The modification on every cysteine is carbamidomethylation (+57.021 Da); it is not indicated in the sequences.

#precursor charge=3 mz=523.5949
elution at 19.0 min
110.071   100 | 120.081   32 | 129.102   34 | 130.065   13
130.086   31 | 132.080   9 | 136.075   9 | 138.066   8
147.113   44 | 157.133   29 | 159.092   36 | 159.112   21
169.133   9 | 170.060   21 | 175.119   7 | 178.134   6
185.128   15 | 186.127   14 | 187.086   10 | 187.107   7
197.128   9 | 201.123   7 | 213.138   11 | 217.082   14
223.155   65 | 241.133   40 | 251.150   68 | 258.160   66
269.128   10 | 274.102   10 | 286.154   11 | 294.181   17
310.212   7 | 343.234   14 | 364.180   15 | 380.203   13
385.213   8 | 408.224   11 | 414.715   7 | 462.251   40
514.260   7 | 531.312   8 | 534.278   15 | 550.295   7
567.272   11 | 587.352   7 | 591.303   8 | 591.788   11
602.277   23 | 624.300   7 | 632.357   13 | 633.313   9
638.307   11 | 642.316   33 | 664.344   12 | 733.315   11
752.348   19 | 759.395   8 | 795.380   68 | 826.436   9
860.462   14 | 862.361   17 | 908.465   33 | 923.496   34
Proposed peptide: WVTDGSPGHTSTPVK - 0.99
Modified residues: none | Chemical formula: C69H105N19O23 | Theoretical neutral mass: 1567.7631 Da | Precursor error: -0.1 ppm | Intensity explained: 41% | Bond coverage: 10 of 14
Fragment assignments: 110.071 imm(H), 129.102 y1-H2O, 130.086 y1-NH3, 147.113 y1, 159.092 imm(W), 258.160 a2, 274.102 TDG internal, 286.154 b2, 343.234 y3, 385.213 y7²⁺, 462.251 y9²⁺, 531.312 y5, 534.278 y11²⁺, 591.788 y12²⁺, 632.357 y6, 633.313 y13-H2O²⁺, 642.316 y13²⁺, 826.436 y8, 923.496 y9

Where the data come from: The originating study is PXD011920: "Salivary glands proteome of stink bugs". Sample details: material: salivary glands (mature females); extract: soluble protein, trypsin digest. The digestion used trypsin. Mass spectrometer: Q Exactive Plus.